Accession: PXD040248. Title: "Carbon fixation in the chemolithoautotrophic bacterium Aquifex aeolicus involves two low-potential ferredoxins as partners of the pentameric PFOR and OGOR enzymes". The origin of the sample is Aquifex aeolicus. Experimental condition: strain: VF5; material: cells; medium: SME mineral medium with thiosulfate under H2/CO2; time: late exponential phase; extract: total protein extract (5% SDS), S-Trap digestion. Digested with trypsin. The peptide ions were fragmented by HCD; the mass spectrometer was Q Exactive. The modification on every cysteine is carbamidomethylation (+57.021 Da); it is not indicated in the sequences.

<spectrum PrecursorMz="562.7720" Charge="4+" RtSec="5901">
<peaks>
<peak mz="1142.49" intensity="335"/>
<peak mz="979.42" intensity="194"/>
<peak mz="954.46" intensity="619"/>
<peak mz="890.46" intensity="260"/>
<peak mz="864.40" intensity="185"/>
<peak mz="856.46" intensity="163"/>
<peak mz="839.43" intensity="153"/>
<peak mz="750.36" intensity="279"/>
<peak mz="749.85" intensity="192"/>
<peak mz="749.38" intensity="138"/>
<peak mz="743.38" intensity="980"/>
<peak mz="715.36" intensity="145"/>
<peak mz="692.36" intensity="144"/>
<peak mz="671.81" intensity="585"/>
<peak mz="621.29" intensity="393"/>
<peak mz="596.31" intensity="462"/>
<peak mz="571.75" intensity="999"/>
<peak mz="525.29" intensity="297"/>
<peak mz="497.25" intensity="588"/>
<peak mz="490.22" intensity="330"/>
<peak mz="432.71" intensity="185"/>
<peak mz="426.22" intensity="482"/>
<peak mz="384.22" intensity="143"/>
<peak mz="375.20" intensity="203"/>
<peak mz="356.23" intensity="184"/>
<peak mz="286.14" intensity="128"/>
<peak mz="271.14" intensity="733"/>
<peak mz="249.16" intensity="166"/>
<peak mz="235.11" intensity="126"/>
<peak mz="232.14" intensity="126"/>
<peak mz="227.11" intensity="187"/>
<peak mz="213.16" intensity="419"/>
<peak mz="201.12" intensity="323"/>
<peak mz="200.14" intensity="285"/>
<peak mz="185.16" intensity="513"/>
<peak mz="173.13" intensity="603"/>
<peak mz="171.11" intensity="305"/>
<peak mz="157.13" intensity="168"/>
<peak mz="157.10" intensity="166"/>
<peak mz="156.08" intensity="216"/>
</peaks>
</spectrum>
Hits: {"VLIYTCGVTVYDDSHVGHGR": "90%"}
Molecular formula: C98H150N28O31S | Calculated monoisotopic mass: 2247.0743 Da | Precursor error: -6.8 ppm | Explained intensity: 53% | Bonds covered: 11 of 19 | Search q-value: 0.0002 | Protein: Cysteine--tRNA ligase (cysS, O67163) | Protein positions: 24-43 | Protein's organism: Aquifex aeolicus | Observed mass: 2247.059 Da | Stretches of unproven order: V1-L2, I3-C6, G7-V8, S14-H15, G17-H18, G19-R20
Identified fragments: y10++ (571.75) | internal-VT-CO (173.13) | y12++ (671.81) | a2 (185.16) | y4 (426.22) | b2 (213.16) | y11++ (621.29) | y10 (1142.49) | y9++ (490.22) | internal-VT (201.12) | y5 (525.29) | y14++ 13C (750.36) | y7++ (375.20) | y9 (979.42) | y14++ (749.85) | y8++ (432.71) | y8 (864.40) | internal-GV (157.10) | y7 (749.38) | y2 (232.14)